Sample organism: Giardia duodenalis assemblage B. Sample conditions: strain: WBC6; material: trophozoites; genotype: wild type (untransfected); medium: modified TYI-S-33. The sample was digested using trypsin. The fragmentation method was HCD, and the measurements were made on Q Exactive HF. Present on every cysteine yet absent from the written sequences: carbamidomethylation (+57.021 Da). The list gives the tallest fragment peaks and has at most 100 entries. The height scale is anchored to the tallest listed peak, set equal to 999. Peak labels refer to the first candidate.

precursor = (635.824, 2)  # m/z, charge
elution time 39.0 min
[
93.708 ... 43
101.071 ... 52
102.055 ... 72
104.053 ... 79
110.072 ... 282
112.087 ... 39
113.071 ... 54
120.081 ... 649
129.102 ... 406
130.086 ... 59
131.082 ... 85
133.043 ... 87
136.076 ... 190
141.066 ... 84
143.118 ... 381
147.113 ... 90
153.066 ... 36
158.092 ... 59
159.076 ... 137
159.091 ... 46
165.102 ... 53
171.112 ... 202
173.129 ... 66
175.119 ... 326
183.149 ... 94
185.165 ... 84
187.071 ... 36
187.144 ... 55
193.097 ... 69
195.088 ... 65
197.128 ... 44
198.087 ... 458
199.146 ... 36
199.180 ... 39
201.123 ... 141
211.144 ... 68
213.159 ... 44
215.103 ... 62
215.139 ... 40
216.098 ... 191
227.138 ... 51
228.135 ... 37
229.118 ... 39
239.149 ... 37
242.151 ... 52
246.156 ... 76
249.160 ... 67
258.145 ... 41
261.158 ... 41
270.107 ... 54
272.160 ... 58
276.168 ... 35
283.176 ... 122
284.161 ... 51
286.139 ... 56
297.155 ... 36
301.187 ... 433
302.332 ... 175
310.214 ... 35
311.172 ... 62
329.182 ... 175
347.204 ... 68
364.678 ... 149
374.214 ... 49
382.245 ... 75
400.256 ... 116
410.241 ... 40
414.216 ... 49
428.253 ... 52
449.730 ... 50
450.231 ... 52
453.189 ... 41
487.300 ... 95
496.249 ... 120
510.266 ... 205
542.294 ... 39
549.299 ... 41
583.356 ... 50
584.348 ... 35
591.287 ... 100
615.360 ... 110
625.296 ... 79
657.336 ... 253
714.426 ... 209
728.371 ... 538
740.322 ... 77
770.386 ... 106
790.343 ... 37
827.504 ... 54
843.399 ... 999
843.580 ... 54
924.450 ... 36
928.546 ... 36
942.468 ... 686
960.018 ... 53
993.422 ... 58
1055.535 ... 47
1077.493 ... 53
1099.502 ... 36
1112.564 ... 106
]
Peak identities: y(1) = 175.119, y(2) = 246.156, y(3) = 347.204, y(4) = 510.266, y(5) = 657.336, y(6) = 728.371, y(7) = 843.399, y(8) = 942.468, y(10) = 1112.564, b(2) = 159.076, b(3) = 216.098, b(4) = 329.182, b(5) = 428.253, b(9) = 924.450, y(1)-NH3 = 158.092, b(2)-H2O = 141.066, b(3)-H2O = 198.087, b(4)-H2O = 311.172, b(5)-H2O = 410.241, a(2) = 131.082, a(4) = 301.187, a(5) = 400.256, internal-GL-CO = 143.118, internal-GL = 171.112, internal-LV-CO = 185.165, internal-DA = 187.071, internal-LV = 213.159, internal-VD = 215.103, internal-TGL = 272.160, internal-VDA = 286.139, imm. R-NH3 = 112.087, imm. F = 120.081, imm. Y = 136.076
Peptide candidates:
- GTGLVDAFYTAR	near certain, 99%
PTMs: none | Molecular formula: C57H87N15O18 | Backbone bonds with an ion: 10 of 11 | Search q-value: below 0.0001 | Observed mass: 1269.633 Da